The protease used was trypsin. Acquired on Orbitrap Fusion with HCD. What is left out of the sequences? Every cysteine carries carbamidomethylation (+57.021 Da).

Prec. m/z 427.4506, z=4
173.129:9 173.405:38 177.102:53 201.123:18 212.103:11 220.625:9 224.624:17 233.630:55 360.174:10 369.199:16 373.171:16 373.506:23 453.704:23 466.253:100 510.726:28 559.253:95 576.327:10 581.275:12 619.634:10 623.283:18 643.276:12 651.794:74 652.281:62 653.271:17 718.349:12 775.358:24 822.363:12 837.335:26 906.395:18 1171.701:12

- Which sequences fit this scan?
  1) LSGFGGAPNMGHDPHGR (confidence 99%)

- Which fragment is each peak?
  y4 = 466.253, y10(2+) = 559.253, y13(2+) = 651.794, y4(2+) = 233.630, y9(2+) = 510.726, y7 = 775.358, y8(2+) = 453.704, y12(2+) = 623.283, b2 = 201.123, y8 = 906.395, y3 = 369.199, y10(3+) = 373.171, y5 = 581.275, y13-NH3(2+) = 643.276, PN internal = 212.103, a2 = 173.129

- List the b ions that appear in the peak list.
  b2.

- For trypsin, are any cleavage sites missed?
  Zero missed sites.